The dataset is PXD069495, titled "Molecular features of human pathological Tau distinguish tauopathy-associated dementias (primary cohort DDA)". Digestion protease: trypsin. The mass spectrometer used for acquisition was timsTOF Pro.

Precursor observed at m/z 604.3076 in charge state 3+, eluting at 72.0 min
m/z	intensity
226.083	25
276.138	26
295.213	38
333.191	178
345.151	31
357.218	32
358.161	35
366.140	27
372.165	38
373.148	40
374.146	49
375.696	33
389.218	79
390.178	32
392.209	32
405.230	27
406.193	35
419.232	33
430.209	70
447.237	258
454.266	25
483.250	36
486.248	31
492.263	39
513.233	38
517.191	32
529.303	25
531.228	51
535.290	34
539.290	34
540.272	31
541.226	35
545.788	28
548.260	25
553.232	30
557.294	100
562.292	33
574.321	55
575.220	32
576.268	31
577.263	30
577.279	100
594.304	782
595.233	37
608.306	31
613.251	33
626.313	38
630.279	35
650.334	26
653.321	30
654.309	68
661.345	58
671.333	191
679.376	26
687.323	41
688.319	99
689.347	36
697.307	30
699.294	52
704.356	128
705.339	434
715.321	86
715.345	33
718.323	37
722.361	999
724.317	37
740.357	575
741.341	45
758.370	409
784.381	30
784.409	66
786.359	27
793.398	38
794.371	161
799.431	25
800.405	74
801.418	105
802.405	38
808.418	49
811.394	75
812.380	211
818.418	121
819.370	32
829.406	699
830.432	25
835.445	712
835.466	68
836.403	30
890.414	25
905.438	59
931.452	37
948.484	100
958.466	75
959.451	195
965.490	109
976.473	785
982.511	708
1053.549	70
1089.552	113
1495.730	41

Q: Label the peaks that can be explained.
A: [(333.191, "y2"), (447.237, "y3"), (594.304, "y4"), (722.361, "y5"), (835.445, "y6"), (982.511, "y7"), (1053.549, "y8"), (557.294, "b5"), (671.333, "b6"), (758.370, "b7"), (829.406, "b8"), (976.473, "b9"), (1089.552, "b10"), (430.209, "y3-NH3"), (577.279, "y4-NH3"), (705.339, "y5-NH3"), (818.418, "y6-NH3"), (965.490, "y7-NH3"), (483.250, "y7-NH3²⁺"), (295.213, "b3-H2O"), (539.290, "b5-H2O"), (540.272, "b5-NH3"), (653.321, "b6-H2O"), (654.309, "b6-NH3"), (740.357, "b7-H2O"), (741.341, "b7-NH3"), (811.394, "b8-H2O"), (812.380, "b8-NH3"), (958.466, "b9-H2O"), (959.451, "b9-NH3"), (358.161, "internal LDE"), (389.218, "internal FLQ"), (390.178, "internal QFN")]

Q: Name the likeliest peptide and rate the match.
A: AKLDENSAFLQFNWK, firm

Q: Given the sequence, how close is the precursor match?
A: Since the calculated m/z is 604.3089, the error works out to -2.2 ppm.

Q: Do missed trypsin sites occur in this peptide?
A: Missed after K2; count 1.

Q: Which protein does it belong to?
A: Spectrin alpha chain, non-erythrocytic 1 (SPTAN1, Q13813), residues 1970 to 1984.

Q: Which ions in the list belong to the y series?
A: y2, y3, y4, y5, y6, y7 and y8.